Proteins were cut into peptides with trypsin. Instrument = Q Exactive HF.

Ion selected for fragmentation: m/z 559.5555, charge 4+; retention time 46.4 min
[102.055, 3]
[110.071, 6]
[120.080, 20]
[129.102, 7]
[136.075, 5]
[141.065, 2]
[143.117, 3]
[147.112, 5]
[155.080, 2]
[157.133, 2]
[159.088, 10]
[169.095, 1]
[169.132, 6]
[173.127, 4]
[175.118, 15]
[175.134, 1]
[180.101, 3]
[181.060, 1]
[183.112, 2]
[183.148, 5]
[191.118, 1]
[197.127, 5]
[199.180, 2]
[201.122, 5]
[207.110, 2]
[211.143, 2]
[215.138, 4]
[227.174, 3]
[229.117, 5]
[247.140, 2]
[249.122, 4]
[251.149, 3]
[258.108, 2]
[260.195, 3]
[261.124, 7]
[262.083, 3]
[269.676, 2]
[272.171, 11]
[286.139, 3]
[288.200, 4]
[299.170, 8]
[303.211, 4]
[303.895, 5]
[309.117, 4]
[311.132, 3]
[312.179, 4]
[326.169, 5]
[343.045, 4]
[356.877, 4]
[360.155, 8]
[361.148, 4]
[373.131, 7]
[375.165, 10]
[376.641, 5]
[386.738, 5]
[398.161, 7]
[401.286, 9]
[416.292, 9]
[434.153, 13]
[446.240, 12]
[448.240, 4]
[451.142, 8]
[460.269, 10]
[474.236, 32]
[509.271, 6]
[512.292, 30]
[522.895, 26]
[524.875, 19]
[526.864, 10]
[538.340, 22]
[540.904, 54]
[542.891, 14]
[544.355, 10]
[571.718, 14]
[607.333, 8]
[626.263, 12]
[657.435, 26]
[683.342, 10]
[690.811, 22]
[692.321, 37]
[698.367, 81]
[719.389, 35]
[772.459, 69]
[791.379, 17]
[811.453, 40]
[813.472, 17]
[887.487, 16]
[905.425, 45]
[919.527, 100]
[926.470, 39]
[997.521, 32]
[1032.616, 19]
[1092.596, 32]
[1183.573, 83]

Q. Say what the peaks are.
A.
- y1, 175.118
- y2, 303.211
- y3, 416.292
- y4, 544.355
- y5, 657.435
- y6, 772.459
- y6²⁺, 386.738
- y7, 919.527
- y7²⁺, 460.269
- y8, 1032.616
- y15²⁺, 887.487
- y17²⁺, 997.521
- b6, 692.321
- b7, 791.379
- b8, 905.425
- int(LNA), 299.170
- int(NALF), 446.240
- int(YGDD), 451.142
- Imm-F, 120.080
- Imm-Y, 136.075

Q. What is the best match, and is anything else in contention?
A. KLYGDDVNLNALFDIQIKR [0.99]